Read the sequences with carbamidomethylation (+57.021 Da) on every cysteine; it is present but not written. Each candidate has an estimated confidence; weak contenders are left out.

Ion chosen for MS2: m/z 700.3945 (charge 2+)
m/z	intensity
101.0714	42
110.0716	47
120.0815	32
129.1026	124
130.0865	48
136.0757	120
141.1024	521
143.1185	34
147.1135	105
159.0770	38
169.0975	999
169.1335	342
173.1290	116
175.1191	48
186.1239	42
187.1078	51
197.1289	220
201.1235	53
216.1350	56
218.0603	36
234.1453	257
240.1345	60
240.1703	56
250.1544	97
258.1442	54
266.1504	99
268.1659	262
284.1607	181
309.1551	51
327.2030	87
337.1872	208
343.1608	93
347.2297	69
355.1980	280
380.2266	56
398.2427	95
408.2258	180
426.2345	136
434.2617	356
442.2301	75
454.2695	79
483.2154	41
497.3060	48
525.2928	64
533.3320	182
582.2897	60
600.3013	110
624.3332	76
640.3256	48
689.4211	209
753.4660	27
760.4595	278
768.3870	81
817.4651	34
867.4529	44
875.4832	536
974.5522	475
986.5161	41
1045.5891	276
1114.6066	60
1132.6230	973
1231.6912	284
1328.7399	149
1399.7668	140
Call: APVSAVDAGVVSISK - 99%
Calculated monoisotopic mass: 1398.7718 Da
Precursor error: +1.9 ppm
Bonds covered: 14 of 14
Explained peaks:
- 147.1135: y1
- 234.1453: y2
- 347.2297: y3
- 434.2617: y4
- 533.3320: y5
- 689.4211: y7
- 760.4595: y8
- 875.4832: y9
- 974.5522: y10
- 1045.5891: y11
- 1132.6230: y12
- 1231.6912: y13
- 1328.7399: y14
- 169.0975: b2
- 268.1659: b3
- 355.1980: b4
- 426.2345: b5
- 640.3256: b7
- 768.3870: b9
- 867.4529: b10
- 129.1026: y1-H2O
- 130.0865: y1-NH3
- 216.1350: y2-H2O
- 1114.6066: y12-H2O
- 250.1544: b3-H2O
- 337.1872: b4-H2O
- 408.2258: b5-H2O
- 141.1024: a2
- 240.1703: a3
- 327.2030: a4
- 398.2427: a5
- 159.0770: int. SA
- 169.1335: int. PV-CO
- 173.1290: int. SI-CO
- 187.1078: int. VS
- 197.1289: int. PV
- 201.1235: int. SI
- 240.1345: int. VSA-H2O
- 258.1442: int. VSA
- 266.1504: int. PVS-H2O
- 284.1607: int. PVS
- 343.1608: int. VDAG
- 454.2695: int. PVSAV

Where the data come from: The sample comes from Verticillium dahliae JR2. The sample: strain: JR2; material: mycelium; medium: simulated xylem medium; time: 2 days; extract: GFP pull-down eluate. Digestion protease: trypsin. The experiment used Q Exactive HF as its mass spectrometer. Multiply charged fragments may be listed at their singly charged m/z, since the data were charge-deconvoluted.